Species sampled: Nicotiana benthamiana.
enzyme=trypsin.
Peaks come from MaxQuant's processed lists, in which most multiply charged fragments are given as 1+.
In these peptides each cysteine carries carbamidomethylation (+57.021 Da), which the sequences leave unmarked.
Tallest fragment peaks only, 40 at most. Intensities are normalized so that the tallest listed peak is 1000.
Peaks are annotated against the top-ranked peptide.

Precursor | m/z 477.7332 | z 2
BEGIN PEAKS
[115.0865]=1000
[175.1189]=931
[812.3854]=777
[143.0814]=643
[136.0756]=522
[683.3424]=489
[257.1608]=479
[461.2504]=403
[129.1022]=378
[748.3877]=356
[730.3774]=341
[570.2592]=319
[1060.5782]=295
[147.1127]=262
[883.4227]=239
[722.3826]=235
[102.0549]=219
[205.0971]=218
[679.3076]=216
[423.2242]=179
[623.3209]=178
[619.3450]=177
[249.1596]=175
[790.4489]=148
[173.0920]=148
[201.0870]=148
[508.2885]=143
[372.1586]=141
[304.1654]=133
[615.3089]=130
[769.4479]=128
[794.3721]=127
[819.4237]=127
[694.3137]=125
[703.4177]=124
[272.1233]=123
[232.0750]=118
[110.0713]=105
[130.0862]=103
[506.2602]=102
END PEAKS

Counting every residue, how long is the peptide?
A total of 8 residues.

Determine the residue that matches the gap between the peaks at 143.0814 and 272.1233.
Spacing 129.0419 -> glutamate (E), residue mass 129.0426.

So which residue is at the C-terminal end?
Lysine (K)

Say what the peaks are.
- 102.0549: imm(E)
- 115.0865: a2+
- 129.1022: y1-H2O+
- 130.0862: y1-NH3+
- 143.0814: b2+
- 147.1127: y1+
- 272.1233: b3+
- 423.2242: y3+
- 506.2602: y4-CH4SO+
- 570.2592: y4+
- 615.3089: b6-CH4SO+
- 619.3450: y5-CH4SO+
- 679.3076: b6+
- 683.3424: y5+
- 748.3877: y6-CH4SO+
- 794.3721: y6-H2O+
- 812.3854: y6+
- 819.4237: y7-CH4SO+
- 883.4227: y7+

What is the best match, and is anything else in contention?
AAEIM[Oxidation]FEK
Confidence: 99%

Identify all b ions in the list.
b2, b3 and b6.

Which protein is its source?
Actin-related protein 4-like (LOC104225162, A0A1U7W5B6, Nicotiana sylvestris), residues 95 to 102; number of other genes with the same peptide: 3.

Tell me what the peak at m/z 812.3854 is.
m/z 812.3854: y6+, the last 6 residues (EIMFEK), charge 1+.